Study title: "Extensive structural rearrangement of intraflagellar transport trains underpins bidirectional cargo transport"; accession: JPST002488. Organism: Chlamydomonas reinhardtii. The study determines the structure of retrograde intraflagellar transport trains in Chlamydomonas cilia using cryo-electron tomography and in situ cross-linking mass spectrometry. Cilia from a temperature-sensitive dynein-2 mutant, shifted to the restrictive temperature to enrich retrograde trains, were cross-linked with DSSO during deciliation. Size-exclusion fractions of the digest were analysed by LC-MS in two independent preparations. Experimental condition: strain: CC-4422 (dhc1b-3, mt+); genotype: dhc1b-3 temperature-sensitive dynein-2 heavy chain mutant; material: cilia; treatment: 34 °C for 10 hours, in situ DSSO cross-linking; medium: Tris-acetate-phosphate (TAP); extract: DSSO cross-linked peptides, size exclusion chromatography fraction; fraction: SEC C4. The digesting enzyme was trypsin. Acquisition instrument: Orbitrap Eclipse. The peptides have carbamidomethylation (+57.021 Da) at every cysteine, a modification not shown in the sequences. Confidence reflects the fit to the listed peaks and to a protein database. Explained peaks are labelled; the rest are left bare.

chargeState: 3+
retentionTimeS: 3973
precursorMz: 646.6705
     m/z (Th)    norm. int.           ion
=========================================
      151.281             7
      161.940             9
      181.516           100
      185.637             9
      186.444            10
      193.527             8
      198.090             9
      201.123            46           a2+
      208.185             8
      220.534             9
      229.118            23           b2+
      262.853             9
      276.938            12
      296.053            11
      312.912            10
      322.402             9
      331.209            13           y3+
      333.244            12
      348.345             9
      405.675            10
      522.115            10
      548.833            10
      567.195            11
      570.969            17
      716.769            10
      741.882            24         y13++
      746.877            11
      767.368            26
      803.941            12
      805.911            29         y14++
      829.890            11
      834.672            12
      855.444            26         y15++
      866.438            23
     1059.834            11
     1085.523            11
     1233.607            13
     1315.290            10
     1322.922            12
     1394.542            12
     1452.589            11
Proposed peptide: DIVQFVEIEKYAGDGVR
Reliability: 90%
Could also be: nothing close
Modified residues: none | Calculated mass: 1936.9894 Da | Mass error: +0.1 ppm | Matched intensity: 25% | Backbone bonds with an ion: 4 of 16 | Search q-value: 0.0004 | Measured neutral mass: 1936.990 Da | Residues whose order the peaks leave open: D1-I2, F5-D14, G15-R17